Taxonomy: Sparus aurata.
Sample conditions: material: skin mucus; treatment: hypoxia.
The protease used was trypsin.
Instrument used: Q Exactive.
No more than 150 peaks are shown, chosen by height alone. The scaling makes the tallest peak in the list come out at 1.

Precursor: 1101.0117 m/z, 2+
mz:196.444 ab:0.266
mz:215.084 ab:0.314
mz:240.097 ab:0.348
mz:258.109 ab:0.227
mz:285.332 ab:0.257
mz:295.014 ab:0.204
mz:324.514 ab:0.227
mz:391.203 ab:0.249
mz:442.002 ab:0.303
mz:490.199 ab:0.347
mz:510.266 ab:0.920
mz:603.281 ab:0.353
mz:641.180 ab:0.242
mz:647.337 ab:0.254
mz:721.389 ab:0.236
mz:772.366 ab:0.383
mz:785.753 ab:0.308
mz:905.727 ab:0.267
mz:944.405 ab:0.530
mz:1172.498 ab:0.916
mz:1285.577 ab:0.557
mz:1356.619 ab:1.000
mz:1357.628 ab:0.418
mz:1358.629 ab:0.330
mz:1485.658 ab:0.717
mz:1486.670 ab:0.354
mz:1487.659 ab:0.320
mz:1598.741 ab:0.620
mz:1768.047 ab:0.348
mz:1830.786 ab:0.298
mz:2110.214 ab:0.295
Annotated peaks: 215.084 is b2-H2O, 240.097 is EQ-H2O internal, 258.109 is EQ internal, 490.199 is b4, 510.266 is y4, 603.281 is b5, 772.366 is y6, 944.405 is y8, 1172.498 is y10, 1285.577 is y11, 1356.619 is y12, 1357.628 is y12 isotope, 1358.629 is y12 2nd isotope, 1485.658 is y13, 1486.670 is y13 isotope, 1598.741 is y14
Possible peptides:
1. MTEQLIEAINNGDFDAYTR: high
Mods: none; Formula: C94H145N25O34S; Theoretical neutral mass: 2200.0106 Da; Matched intensity: 67%; Bond coverage: 9 of 18; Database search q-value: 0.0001; Taxon: Sparus aurata; Neutral mass: 2200.009 Da; Stretches of unproven order: M1-Q4, G12-D13, F14-D15, A16-R19